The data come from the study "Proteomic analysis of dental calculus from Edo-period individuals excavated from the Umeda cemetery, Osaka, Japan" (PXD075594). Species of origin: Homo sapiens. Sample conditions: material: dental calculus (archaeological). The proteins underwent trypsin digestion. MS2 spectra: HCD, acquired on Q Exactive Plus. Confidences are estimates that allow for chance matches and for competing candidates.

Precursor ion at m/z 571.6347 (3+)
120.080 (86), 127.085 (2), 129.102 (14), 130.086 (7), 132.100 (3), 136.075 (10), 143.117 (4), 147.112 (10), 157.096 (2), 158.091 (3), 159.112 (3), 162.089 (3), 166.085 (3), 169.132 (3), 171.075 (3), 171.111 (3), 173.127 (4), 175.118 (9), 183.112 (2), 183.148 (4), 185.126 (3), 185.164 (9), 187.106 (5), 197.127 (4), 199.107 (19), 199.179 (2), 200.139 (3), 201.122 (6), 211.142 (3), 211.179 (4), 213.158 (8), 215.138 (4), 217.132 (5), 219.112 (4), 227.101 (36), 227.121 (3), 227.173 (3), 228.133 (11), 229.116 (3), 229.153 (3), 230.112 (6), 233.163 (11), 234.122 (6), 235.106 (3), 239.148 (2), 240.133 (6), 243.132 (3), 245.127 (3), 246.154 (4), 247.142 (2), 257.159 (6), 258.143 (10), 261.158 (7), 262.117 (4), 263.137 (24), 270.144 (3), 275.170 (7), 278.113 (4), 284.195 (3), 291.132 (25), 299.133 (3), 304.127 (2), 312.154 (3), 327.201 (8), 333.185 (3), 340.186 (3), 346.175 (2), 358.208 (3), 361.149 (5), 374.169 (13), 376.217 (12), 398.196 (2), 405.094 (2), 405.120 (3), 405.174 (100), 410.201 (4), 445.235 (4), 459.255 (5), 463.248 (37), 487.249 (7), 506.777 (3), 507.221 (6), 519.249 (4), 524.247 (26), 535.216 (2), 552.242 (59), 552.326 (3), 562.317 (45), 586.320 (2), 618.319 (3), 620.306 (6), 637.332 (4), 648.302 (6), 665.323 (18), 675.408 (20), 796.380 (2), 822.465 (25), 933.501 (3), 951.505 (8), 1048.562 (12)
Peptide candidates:
#1 [Delta:H(2)C(2)]-TYNFLPEFLVSTQK | 85%
PTMs: an acetaldehyde adduct on the N-terminus
Theoretical neutral mass: 1711.8821 Da
Precursor mass error: +0.1 ppm
Matched intensity: 76%
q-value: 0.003
From protein: Leukocyte elastase inhibitor (SERPINB1, P30740)
Species: Homo sapiens
Measured neutral mass: 1711.882 Da
Fragment annotation:
imm(F)	120.080
y1-H2O	129.102
y1-NH3	130.086
imm(Y)	136.075
y1	147.112
internal-VS-CO	159.112
internal-LP-CO	183.148
internal-LV-CO	185.164
internal-VS	187.106
internal-PE-CO	199.107
internal-LP	211.142
internal-LV	213.158
internal-PE	227.101
internal-TQ	230.112
internal-FL-CO	233.163
internal-NF-CO	234.122
y2-H2O	257.159
y2-NH3	258.143
internal-FL	261.158
internal-NF	262.117
a2	263.137
y2	275.170
internal-YN	278.113
b2	291.132
internal-LPE	340.186
y3-H2O	358.208
internal-PEF	374.169
y3	376.217
b3	405.174
y4-H2O	445.235
y4	463.248
internal-FLPE	487.249
a4	524.247
b4-NH3	535.216
b4	552.242
y5	562.317
internal-PEFLV	586.320
a5	637.332
b5-NH3	648.302
b5	665.323
y7	822.465
y8-H2O	933.501
y8	951.505
y9	1048.562